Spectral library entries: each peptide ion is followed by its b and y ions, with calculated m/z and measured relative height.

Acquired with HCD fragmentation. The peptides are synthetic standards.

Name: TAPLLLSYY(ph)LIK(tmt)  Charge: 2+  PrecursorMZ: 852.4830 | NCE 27
766.441 : 100 y10^2+
1095.569 : 76 y6
376.276 : 57 y1
496.313 : 29 b5
1208.653 : 27 y7
845.474 : 25 y4
489.360 : 21 y2
609.397 : 21 b6
1008.537 : 19 y5
383.229 : 17 b4
270.145 : 15 b3
602.444 : 14 y3

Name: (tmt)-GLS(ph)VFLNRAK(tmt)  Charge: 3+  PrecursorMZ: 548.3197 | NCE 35
538.843 : 100 y7^2+
447.313 : 67 y2
376.276 : 46 y1
489.308 : 43 y6^2+
415.774 : 33 y5^2+
359.232 : 23 y4^2+
302.211 : 16 y3^2+
400.276 : 10 b2
813.411 : 9 b5
287.192 : 7 b1
598.823 : 6 b8^2+
717.457 : 6 y4

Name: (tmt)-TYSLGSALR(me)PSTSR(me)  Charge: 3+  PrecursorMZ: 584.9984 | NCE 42
561.299 : 100 y5
189.135 : 69 y1
581.313 : 41 b3
331.218 : 22 b1
838.451 : 19 b6
751.419 : 18 b5
909.488 : 18 b7
494.281 : 17 b2
464.246 : 14 y4
281.153 : 10 y5^2+
694.397 : 10 b4
711.889 : 10 y13^2+
630.357 : 8 y12^2+
276.167 : 6 y2
377.214 : 6 y3
1022.572 : 6 b8
782.930 : 5 b13^2+
586.841 : 3 y11^2+
596.848 : 3 b9^2+
739.414 : 3 b12^2+
366.212 : 2 y6^2+
422.754 : 2 y7^2+
458.272 : 2 y8^2+
501.788 : 2 y9^2+
688.890 : 2 b11^2+
731.416 : 2 y6

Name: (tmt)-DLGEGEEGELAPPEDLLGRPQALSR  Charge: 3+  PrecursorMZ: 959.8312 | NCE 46
345.197 : 100 b1
644.345 : 47 b4
830.409 : 43 b6
671.383 : 41 y6
701.367 : 38 b5
175.119 : 37 y1
515.303 : 35 b3
458.281 : 28 b2
1016.473 : 27 b8
1145.516 : 25 b9
959.452 : 18 b7
555.841 : 16 y10^2+
446.272 : 8 y4
262.151 : 7 y2
774.928 : 6 y14^2+
810.447 : 5 y15^2+
375.235 : 4 y3
574.331 : 4 y5
613.354 : 4 y11^2+
726.402 : 3 y13^2+
1258.600 : 3 b10
336.195 : 2 y6^2+
499.299 : 2 y9^2+
1110.674 : 2 y10
442.757 : 1 y8^2+

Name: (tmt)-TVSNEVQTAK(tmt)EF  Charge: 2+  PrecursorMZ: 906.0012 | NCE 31
823.462 : 100 b11^2+
758.940 : 81 b10^2+
331.218 : 70 b1
430.286 : 65 b2
760.404 : 51 b5
824.472 : 34 y5
859.472 : 32 b6
652.387 : 31 y3
952.530 : 28 y6
517.318 : 25 b3
723.424 : 24 y4
631.361 : 19 b4
987.531 : 19 b7
1051.599 : 19 y7
1381.716 : 15 y10
1088.578 : 10 b8
1159.616 : 7 b9
1180.641 : 7 y8
1294.684 : 6 y9
1480.785 : 6 y11

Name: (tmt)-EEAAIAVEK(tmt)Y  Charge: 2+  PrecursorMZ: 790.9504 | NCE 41
630.330 : 100 b4
743.414 : 58 b5
559.292 : 55 b3
814.451 : 53 b6
488.255 : 48 b2
359.213 : 26 b1
539.339 : 26 y2
838.487 : 26 y5
668.382 : 20 y3
913.519 : 18 b7
767.450 : 13 y4
1042.562 : 11 b8
951.571 : 9 y6
1022.608 : 8 y7
1093.646 : 5 y8
1222.688 : 5 y9
700.414 : 4 b9^2+